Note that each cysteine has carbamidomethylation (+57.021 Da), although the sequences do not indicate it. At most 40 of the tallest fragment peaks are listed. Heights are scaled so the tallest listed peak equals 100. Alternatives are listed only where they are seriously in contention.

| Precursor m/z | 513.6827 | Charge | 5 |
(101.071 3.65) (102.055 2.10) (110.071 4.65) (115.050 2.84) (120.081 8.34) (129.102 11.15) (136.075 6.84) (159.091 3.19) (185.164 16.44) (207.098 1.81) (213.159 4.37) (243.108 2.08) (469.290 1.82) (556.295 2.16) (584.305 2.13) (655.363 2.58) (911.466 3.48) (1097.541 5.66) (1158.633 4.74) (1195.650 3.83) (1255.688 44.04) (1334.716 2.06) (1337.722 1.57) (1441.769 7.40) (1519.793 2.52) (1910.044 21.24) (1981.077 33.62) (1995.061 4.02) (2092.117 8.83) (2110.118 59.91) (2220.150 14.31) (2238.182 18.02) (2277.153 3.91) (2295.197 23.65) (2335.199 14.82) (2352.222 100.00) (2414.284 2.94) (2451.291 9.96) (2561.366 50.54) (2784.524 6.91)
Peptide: IVGGQEAPRSKWPWQVSLRVRD (prob. 90%)
Mods: none; Precursor mass error: -0.0 ppm; Explained intensity: 77%; Bonds covered: 10 of 21; From protein: Tryptase beta-2 (TPSB2, P20231); Protein positions: 31-52; Organism: Homo sapiens
Fragment matches: 101.071 imm. Q, 102.055 imm. E, 115.050 GG internal, 159.091 imm. W, 185.164 a2, 213.159 b2, 243.108 GGQ internal, 469.290 PRSK internal, 584.305 b6, 655.363 PRSKW internal, 1158.633 y9, 1255.688 y10, 1441.769 y11, 1910.044 y15, 1981.077 y16, 2092.117 y17-H2O, 2110.118 y17, 2220.150 y18-H2O, 2238.182 y18, 2295.197 y19, 2335.199 y20-NH3, 2352.222 y20, 2451.291 y21

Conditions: The material is from Homo sapiens. Sample details: material: jejunum biopsy tissue; extract: peptides, guanidine HCl homogenate, acetonitrile precipitation, HLB solid phase extraction, reduced and alkylated. The peptides were not produced by a protease digestion step. The measurements were made on Q Exactive.